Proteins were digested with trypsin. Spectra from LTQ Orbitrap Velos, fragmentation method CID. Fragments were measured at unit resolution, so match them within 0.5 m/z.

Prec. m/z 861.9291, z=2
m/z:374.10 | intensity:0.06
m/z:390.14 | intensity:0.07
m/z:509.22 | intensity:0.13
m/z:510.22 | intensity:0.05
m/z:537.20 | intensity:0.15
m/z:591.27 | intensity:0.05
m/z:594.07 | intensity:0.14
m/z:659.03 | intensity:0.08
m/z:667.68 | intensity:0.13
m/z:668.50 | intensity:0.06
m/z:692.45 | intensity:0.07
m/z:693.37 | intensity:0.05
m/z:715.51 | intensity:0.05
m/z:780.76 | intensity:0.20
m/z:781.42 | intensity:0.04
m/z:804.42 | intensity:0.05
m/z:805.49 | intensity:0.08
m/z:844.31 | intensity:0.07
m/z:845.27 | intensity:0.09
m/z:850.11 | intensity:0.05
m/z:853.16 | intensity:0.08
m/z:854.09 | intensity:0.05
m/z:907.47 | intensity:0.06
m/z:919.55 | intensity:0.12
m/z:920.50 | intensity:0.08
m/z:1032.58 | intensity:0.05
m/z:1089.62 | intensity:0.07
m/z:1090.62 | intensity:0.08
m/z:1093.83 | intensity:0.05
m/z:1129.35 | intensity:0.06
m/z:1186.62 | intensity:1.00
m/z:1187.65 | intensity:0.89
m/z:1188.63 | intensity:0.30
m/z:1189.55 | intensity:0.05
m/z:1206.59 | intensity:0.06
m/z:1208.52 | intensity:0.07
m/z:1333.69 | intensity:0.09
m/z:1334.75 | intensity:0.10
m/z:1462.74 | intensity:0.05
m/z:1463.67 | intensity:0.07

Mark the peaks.
ion	m/z
b(3)	390.14
a(4)	509.22
b(4)	537.20
y(4)	591.27
y(10)^2	594.07
y(11)^2	667.68
y(5)	692.45
y(13)^2	780.76
b(7)	804.42
y(6)	805.49
precursor-H2O^2	853.16
y(7)	919.55
y(7)+i	920.50
y(8)	1032.58
y(9)	1089.62
y(10)	1186.62
y(10)+i	1187.65
y(11)	1333.69
y(11)+i	1334.75
y(12)	1462.74

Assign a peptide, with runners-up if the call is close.
YPEFPGLNLTWETR
Match probability: 0.99

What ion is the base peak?
The peak at m/z 1186.62 is y(10): the last 10 residues (PGLNLTWETR), charge 1+.

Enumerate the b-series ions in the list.
b3, b4 and b7.

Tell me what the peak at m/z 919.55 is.
mz=919.55; ion=y(7); description=the last 7 residues (NLTWETR), charge 1+